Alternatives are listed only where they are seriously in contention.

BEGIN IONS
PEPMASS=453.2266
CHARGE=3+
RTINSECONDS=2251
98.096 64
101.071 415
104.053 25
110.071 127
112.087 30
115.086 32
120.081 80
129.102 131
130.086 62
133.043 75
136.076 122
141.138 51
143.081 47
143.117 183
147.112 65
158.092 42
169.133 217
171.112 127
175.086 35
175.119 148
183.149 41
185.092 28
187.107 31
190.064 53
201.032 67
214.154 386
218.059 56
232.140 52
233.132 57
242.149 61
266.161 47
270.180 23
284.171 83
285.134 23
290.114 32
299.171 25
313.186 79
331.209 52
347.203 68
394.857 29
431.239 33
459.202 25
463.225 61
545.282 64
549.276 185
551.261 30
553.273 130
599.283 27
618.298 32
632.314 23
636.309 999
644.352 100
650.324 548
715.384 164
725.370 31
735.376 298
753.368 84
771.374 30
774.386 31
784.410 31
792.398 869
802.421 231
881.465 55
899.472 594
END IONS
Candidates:
1. [Carbamidomethyl]-AIGC[Carbamidomethyl]PSGLNFHK: 0.70
2. another sequence or form: 0.30
Explained peaks: 147.112 = y1+ | 284.171 = y2+ | 431.239 = y3+ | 545.282 = y4+ | 715.384 = y6+ | 802.421 = y7+ | 899.472 = y8+ | 242.149 = b2+ | 299.171 = b3+ | 459.202 = b4+ | 129.102 = y1-H2O+ | 130.086 = y1-NH3+ | 266.161 = y2-H2O+ | 784.410 = y7-H2O+ | 881.465 = y8-H2O+ | 101.071 = a1+ | 214.154 = a2+ | 110.071 = immonium H | 120.081 = immonium F | 133.043 = immonium C(cam)

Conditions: The sample material stems from Schistosoma mansoni. The digest was prepared with trypsin. Instrument of acquisition: Q Exactive HF.